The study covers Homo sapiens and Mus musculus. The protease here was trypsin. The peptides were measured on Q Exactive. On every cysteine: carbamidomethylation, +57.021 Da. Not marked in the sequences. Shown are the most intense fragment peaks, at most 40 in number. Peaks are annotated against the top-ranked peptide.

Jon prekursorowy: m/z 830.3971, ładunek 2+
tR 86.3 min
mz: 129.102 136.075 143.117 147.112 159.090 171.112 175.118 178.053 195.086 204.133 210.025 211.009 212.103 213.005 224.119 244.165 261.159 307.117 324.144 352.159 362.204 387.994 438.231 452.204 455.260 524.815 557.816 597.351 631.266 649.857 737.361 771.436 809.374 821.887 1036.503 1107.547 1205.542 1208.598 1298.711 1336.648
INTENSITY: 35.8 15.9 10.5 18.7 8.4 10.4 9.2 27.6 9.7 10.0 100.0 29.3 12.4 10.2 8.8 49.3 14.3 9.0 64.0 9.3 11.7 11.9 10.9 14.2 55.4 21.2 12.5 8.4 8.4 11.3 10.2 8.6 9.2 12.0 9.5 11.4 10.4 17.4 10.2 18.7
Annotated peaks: y1-H2O+ at 129.10, imm. Y at 136.08, y1+ at 147.11, imm. W at 159.09, PN internal at 212.10, y2+ at 244.17, b2+ at 324.14, y4-NH3+ at 438.23, b3+ at 452.20, y4+ at 455.26, y13++ at 737.36, precursor-NH3++ at 821.89, y9+ at 1036.50, y10+ at 1107.55, b10+ at 1205.54, y11+ at 1208.60, y12+ at 1336.65
Leading candidate: WHQTADFGYVPNPK (confidence 0.99)
PTMs: none; Molecular formula: C78H106N20O21; Precursor mass error: -2.7 ppm; Backbone bonds with an ion: 8 of 13; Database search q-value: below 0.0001; Species: Homo sapiens; Neutral mass: 1658.780 Da